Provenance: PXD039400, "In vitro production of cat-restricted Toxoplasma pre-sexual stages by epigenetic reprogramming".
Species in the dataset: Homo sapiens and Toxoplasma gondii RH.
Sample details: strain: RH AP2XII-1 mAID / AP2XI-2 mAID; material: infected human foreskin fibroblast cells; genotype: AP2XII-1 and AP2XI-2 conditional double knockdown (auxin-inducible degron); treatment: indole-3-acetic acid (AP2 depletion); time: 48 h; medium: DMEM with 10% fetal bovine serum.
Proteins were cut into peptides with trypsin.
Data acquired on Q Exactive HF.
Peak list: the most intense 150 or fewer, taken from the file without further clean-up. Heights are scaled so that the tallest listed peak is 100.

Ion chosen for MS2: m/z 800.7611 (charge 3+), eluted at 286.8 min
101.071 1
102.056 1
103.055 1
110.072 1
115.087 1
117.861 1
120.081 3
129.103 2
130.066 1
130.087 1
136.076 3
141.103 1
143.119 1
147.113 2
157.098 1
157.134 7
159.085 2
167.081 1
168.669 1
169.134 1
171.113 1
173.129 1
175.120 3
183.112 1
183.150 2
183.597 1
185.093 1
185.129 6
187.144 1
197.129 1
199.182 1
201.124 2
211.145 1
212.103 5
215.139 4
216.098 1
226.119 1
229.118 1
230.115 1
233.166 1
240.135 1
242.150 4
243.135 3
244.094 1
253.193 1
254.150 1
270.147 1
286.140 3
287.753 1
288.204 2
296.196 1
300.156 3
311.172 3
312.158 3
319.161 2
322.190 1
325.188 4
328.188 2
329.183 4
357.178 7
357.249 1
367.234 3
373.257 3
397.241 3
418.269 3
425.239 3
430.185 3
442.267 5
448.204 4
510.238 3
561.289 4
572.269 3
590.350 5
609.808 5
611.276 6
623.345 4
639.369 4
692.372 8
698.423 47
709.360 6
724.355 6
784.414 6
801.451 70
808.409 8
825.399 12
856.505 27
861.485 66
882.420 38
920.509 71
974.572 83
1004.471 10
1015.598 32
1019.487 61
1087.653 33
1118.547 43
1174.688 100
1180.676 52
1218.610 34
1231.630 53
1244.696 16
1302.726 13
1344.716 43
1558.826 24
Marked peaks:
mz,ion
147.113,y1+
319.161,y3+
448.204,y4+
724.355,y6+
825.399,y7+
882.420,y8+
1019.487,y9+
1118.547,y10+
1231.630,y11+
1344.716,y12+
1558.826,y14+
185.129,b2+
300.156,b3+
357.178,b4+
129.103,y1-H2O+
130.087,y1-NH3+
157.134,a2+
329.183,a4+
286.140,internal IDG
328.188,internal IDV
102.056,imm(E)
110.072,imm(H)
136.076,imm(Y)
Suggested sequence: AIDGLGTTIDVILVHGTLYEGDK
Reliability: high, 99%
PTMs: none
Elemental formula: C107H174N26O36
Precursor mass error: +1.3 ppm
Share of listed intensity explained: 29%
Cleavages seen: 14 of 22
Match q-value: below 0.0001
Protein: Eukaryotic translation initiation factor 5B (BN1205_031600, B9QNC2)
Organism: Toxoplasma gondii
Observed mass: 2399.261 Da
Stretches of unproven order: A1-I2, L5-I9, D10-V11, L18-Y19, G21-D22
Probable co-eluting peptide: LAIQSLLYPIDVVR, charge 2, m/z 800.48; its peaks: y1+ 175.120, y3+ 373.257, y6+ 698.423, y7+ 861.485, y8+ 974.572, y9+ 1087.653, y10+ 1174.688